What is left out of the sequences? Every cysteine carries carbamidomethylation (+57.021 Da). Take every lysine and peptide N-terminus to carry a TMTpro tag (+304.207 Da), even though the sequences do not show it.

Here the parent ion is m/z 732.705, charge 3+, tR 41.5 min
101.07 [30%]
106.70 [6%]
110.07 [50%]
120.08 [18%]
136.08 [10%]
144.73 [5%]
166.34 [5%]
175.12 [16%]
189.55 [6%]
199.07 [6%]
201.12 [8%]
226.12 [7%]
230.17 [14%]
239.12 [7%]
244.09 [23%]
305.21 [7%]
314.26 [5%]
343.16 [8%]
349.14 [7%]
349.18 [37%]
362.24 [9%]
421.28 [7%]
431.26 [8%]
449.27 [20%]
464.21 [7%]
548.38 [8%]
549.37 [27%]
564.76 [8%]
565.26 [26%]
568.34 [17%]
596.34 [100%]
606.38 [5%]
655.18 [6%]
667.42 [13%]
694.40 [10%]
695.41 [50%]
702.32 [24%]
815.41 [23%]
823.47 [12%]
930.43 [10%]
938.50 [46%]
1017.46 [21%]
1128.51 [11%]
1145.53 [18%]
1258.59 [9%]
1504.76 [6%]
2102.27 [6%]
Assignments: 175.12: y1+ | 349.18: y3+ | 464.21: y4+ | 565.26: y5+ | 702.32: y6+ | 815.41: y7+ | 930.43: y8+ | 1017.46: y9+ | 1145.53: y10+ | 1258.59: y11+ | 362.24: b1+ | 449.27: b2+ | 596.34: b3+ | 695.41: b4+ | 823.47: b5+ | 938.50: b6+ | 1128.51: y10-NH3+ | 564.76: y10-NH3++ | 431.26: b2-H2O+ | 421.28: a2+ | 568.34: a3+ | 667.42: a4+ | 239.12: int HT | 244.09: int QD | 343.16: int VQD | 101.07: Q immonium | 110.07: H immonium | 120.08: F immonium | 305.21: tag ion
First choice: GSFVQDIQSDIHTDSSR
Est. probability: 99%
Mods: only the fixed ones | Monoisotopic mass: 2195.0779 Da | Explained intensity: 81% | From protein: Acyl-CoA-binding domain-containing protein 5 (Acbd5, Q5XG73) | Protein positions: 232-248 | Species: Mus musculus | Residues whose order the peaks leave open: none

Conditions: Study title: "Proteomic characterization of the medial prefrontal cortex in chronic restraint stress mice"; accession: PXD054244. Material from Mus musculus was analysed. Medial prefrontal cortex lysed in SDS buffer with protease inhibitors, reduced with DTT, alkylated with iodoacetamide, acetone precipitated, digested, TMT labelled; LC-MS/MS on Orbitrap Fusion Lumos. Experimental condition: material: medial prefrontal cortex. Digestion of the proteins employed trypsin. The peptides were measured on Orbitrap Fusion Lumos.